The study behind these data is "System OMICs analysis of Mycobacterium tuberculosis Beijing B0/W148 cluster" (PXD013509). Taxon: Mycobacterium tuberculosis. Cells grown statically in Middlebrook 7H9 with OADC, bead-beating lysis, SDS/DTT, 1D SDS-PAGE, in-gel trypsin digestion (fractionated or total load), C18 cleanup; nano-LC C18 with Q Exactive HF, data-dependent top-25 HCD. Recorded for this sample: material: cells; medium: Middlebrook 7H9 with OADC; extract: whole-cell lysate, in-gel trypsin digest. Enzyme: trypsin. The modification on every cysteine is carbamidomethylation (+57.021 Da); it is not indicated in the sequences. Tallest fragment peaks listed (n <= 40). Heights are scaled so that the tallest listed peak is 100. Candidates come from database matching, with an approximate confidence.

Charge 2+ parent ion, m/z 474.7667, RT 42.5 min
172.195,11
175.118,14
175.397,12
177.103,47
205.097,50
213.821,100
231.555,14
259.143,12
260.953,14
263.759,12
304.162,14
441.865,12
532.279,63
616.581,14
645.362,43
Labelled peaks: 175.118 [y1], 177.103 [a2], 205.097 [b2], 304.162 [b3], 532.279 [y6], 645.362 [y7]
Match: GFVLGATAGR, high
Mass error: -0.0 ppm
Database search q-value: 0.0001
Protein's organism: Mycobacterium tuberculosis
Precursor neutral mass: 947.519 Da
Residues the ladder does not order: G1-F2, G5-G9